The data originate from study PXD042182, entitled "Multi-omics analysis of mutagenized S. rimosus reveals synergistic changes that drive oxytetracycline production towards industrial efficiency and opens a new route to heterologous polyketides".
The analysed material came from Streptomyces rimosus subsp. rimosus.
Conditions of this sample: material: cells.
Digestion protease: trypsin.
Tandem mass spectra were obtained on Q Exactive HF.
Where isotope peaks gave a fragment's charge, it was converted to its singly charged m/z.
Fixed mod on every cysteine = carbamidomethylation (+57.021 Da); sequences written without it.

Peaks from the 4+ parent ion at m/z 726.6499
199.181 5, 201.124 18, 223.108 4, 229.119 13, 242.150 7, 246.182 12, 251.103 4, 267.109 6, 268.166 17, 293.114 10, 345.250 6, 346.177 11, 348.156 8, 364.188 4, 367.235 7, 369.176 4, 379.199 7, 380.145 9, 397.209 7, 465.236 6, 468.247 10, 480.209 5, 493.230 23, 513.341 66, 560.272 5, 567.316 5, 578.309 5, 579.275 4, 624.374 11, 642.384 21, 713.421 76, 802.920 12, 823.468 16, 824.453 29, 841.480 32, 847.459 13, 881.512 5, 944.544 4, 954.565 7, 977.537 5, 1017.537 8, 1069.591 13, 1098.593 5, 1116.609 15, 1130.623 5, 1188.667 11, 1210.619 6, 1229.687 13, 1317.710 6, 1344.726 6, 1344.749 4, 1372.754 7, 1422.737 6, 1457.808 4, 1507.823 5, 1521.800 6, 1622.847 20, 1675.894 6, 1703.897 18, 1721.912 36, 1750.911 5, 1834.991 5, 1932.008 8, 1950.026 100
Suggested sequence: LSYEINKKPEGIYSVIDLQAEPAVVK
Chance of being right: 0.99
Elemental formula: C133H215N31O41
Theoretical neutral mass: 2902.5692 Da
Error: +0.5 ppm
Bond coverage: 14 of 25
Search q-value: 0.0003
Source protein: Small ribosomal subunit protein bS6 (rpsF, A0ABY3Z2J7)
Position in protein: 48-73
Neutral mass: 2902.570 Da
Peaks accounted for: b2 = 201.124, internal SY-CO = 223.108, internal ID = 229.119, internal LQ = 242.150, y2 = 246.182, internal SY = 251.103, internal PAV = 268.166, internal YE = 293.114, y3 = 345.250, b3-H2O = 346.177, b3 = 364.188, internal PAVV = 367.235, internal AEPA = 369.176, internal SYE = 380.145, internal PEGI = 397.209, a4 = 465.236, b4 = 493.230, y5 = 513.341, internal PEGIY = 560.272, y6-H2O = 624.374, y6 = 642.384, y7 = 713.421, b14-H2O++ = 802.920, y8-H2O = 823.468, y8-NH3 = 824.453, y8 = 841.480, y9 = 954.565, y10 = 1069.591, a12 = 1344.749, b12 = 1372.754, b14 = 1622.847, b15-H2O = 1703.897, b15 = 1721.912, b16 = 1834.991, b17-H2O = 1932.008, b17 = 1950.026